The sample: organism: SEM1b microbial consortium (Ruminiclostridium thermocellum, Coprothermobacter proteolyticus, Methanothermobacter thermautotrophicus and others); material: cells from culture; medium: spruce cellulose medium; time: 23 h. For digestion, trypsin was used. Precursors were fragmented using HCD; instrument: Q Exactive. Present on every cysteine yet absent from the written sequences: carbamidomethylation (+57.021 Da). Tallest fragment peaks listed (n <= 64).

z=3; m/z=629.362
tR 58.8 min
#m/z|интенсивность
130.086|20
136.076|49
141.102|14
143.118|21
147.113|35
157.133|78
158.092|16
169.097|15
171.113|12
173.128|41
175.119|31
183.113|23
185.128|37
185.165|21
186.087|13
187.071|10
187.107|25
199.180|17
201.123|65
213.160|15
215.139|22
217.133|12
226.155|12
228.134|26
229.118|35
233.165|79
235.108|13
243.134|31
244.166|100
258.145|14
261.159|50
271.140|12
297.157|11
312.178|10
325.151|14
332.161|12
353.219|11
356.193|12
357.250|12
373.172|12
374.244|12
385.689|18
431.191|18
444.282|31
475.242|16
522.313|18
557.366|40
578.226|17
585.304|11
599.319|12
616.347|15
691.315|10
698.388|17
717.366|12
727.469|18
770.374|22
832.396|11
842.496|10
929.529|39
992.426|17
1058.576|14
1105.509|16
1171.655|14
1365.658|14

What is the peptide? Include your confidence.
FIIANGVLESDGIISLPK
Match confidence: 0.99

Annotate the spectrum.
- 130.086: y1-NH3+
- 147.113: y1+
- 226.155: y2-H2O+
- 233.165: a2+
- 244.166: y2+
- 261.159: b2+
- 271.140: internal-NGV
- 356.193: internal-IANG
- 357.250: y3+
- 373.172: internal-SDGI
- 374.244: b3+
- 444.282: y4+
- 557.366: y5+
- 599.319: b6-NH3+
- 616.347: b6+
- 698.388: b7-NH3+
- 727.469: y7+
- 842.496: y8+
- 929.529: y9+
- 1058.576: y10+
- 1171.655: y11+
Likely co-fragmented peptide: AILDLADGEHLFILCDELYHR (4+, m/z 629.07): y1+ 175.119, b2+ 185.128, y2+ 312.178, y3+ 475.242, y5+ 717.366, y6+ 832.396, y7+ 992.426, y8+ 1105.509, y10+ 1365.658